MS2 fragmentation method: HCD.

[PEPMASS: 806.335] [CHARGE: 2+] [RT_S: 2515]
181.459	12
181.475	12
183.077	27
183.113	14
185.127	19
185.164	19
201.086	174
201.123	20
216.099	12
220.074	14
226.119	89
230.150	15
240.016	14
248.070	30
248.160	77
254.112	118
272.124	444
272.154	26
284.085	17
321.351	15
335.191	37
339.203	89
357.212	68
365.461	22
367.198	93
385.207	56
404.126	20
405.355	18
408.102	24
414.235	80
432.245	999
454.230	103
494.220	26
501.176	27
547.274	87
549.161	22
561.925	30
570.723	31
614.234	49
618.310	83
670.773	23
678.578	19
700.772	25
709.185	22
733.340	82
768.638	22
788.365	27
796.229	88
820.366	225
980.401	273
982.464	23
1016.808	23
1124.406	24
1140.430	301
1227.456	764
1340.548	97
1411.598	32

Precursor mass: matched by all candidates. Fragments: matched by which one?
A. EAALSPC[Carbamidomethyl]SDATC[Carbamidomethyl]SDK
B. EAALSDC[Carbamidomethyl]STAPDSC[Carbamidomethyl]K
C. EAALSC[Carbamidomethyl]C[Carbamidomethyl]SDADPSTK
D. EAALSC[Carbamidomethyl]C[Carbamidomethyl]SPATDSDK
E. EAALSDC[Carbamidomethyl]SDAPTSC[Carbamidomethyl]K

(C)
b and y ions matched: 10 for A, 10 for B, 18 for C, 13 for D and 10 for E.

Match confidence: high, 99%
Peak identities:
m/z 183.077: b2-H2O
m/z 183.113: int LS-H2O
m/z 185.127: int AL
m/z 201.086: b2
m/z 201.123: int LS
m/z 220.074: int SC[Carbamidomethyl]-CO
m/z 230.150: y2-H2O
m/z 248.070: int SC[Carbamidomethyl]
m/z 248.160: y2
m/z 254.112: b3-H2O
m/z 272.124: b3
m/z 335.191: y3
m/z 357.212: a4
m/z 367.198: b4-H2O
m/z 385.207: b4
m/z 408.102: int SC[Carbamidomethyl]C[Carbamidomethyl]
m/z 414.235: y4-H2O
m/z 432.245: y4
m/z 454.230: b5-H2O
m/z 547.274: y5
m/z 570.723: y10++
m/z 614.234: y11++
m/z 618.310: y6
m/z 670.773: y12++
m/z 733.340: y7
m/z 820.366: y8
m/z 980.401: y9
m/z 1140.430: y10
m/z 1227.456: y11
m/z 1340.548: y12
m/z 1411.598: y13